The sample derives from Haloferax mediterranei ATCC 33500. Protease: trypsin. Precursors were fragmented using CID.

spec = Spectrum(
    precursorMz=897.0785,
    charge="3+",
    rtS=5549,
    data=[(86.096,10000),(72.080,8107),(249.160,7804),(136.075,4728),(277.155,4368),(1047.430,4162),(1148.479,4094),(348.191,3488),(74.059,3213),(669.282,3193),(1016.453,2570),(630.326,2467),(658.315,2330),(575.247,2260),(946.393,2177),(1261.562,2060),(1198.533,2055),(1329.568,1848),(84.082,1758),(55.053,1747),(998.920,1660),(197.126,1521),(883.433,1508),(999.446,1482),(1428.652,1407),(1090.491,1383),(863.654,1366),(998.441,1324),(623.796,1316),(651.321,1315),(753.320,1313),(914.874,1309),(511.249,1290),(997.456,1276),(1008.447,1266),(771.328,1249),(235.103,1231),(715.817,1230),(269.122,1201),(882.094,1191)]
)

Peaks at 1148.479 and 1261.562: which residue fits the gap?
For a gap of 113.083, the match is leucine or isoleucine (L/I), with residue mass 113.084.

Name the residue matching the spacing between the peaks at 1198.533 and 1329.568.
Measured gap 131.035 versus residue mass 131.040: a match to methionine (M).

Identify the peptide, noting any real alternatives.
YLAYFPAGGEEMVLTTNYDSYER (prob. 99%)

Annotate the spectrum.
86.096 -> imm. L/I; 72.080 -> imm. V; 249.160 -> a2; 136.075 -> imm. Y; 277.155 -> b2; 1047.430 -> y8; 1148.479 -> y9; 348.191 -> b3; 74.059 -> imm. T; 669.282 -> y5; 1016.453 -> y18^2+; 630.326 -> a5; 658.315 -> b5; 946.393 -> y7; 1261.562 -> y10; 1198.533 -> b11; 1329.568 -> b12; 883.433 -> b8; 1428.652 -> b13; 511.249 -> b4; 269.122 -> y4-17^2+

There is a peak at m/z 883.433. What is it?
m/z 883.433 is due to b8, that is, the first 8 residues (YLAYFPAG), charge 1+.

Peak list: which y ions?
y5, y7, y8, y9, y10 and y18.

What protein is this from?
Uncharacterized protein (HFX_1826, I3R5L4), residues 224 to 246.